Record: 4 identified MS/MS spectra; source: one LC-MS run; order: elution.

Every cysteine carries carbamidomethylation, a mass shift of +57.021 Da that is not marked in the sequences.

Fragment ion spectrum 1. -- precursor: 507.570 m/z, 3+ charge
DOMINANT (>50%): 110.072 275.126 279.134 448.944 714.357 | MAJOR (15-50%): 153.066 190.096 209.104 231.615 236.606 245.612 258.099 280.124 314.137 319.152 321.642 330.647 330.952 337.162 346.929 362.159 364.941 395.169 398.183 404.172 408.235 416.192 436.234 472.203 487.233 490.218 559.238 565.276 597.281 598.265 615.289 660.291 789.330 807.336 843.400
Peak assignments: {"y2": 279.13, "y3": 416.19, "y4": 487.23, "y5": 615.29, "y6": 714.36, "y7": 843.40, "b2": 275.13, "b3": 362.16, "b4": 490.22, "b4++": 245.61, "b7": 807.34, "b7++": 404.17, "y3-H2O": 398.18, "y5-NH3": 598.27, "b4-H2O": 472.20, "b4-H2O++": 236.61, "b5-H2O": 559.24, "b5-H2O++": 280.12, "b6-H2O": 660.29, "b6-H2O++": 330.65, "b7-H2O": 789.33, "b7-H2O++": 395.17, "int. AH": 209.10, "int. QAH": 337.16, "H immonium": 110.07}
Best hit: HHSQSTEVQAHPY
ID confidence: 0.99
Lower-ranked matches: none in contention
Bonds covered: 9 of 12

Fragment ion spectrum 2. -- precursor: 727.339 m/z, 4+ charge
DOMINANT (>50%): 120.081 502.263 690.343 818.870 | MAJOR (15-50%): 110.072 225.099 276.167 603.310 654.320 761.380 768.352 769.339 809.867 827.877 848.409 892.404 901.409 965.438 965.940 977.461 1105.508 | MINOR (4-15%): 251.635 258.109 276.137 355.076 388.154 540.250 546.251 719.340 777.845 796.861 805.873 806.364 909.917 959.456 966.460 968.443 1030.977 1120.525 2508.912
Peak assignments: {"y2": 276.17, "y4": 502.26, "y4++": 251.64, "y5": 603.31, "y6": 690.34, "y7": 761.38, "y8": 848.41, "y9": 977.46, "b2": 225.10, "b9": 968.44, "b10": 1105.51, "b15++": 827.88, "b16++": 901.41, "b17++": 965.44, "b14-H2O++": 768.35, "b15-H2O++": 818.87, "b16-H2O++": 892.40, "int. QE": 258.11, "int. FQ": 276.14, "H immonium": 110.07, "F immonium": 120.08, "b17++ isotope": 965.94}
Best hit: HSQSTEVQAHPYSTTFQESASTPETR
ID confidence: 0.99
Lower-ranked matches: none in contention
Bonds covered: 12 of 25

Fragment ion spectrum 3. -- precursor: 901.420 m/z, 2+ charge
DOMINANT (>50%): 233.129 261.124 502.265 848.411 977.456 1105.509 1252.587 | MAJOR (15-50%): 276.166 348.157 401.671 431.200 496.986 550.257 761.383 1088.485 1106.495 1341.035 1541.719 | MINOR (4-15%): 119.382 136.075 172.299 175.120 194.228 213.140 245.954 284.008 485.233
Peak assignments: {"y1": 175.12, "y2": 276.17, "y4": 502.27, "y7": 761.38, "y8": 848.41, "y9": 977.46, "y10": 1105.51, "y11": 1252.59, "y14": 1541.72, "b2": 261.12, "b3": 348.16, "b5": 550.26, "y4-NH3": 485.23, "y10-NH3": 1088.49, "b4-H2O": 431.20, "a2": 233.13, "Y immonium": 136.08}
Best hit: PYSTTFQESASTPETR
ID confidence: 0.99
Lower-ranked matches: none in contention
Bonds covered: 10 of 15

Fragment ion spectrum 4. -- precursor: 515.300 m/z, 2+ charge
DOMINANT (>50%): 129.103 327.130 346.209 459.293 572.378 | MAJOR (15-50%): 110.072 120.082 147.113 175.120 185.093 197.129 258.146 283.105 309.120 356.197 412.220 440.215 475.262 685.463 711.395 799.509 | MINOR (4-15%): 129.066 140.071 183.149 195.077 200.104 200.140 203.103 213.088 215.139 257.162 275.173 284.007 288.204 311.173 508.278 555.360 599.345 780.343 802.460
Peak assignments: {"y1": 147.11, "y2": 275.17, "y3": 346.21, "y4": 459.29, "y5": 572.38, "y6": 685.46, "y7": 799.51, "y1-H2O": 129.10, "y2-H2O": 257.16, "y2-NH3": 258.15, "b2-H2O": 213.09, "b3-H2O": 327.13, "b4-H2O": 440.22, "a2": 203.10, "int. AQ": 200.10}
Best hit: ETNLLLAQK
ID confidence: 0.90
Lower-ranked matches: none in contention
Bonds covered: 7 of 8

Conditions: The material is from Homo sapiens. Precursors were fragmented using HCD.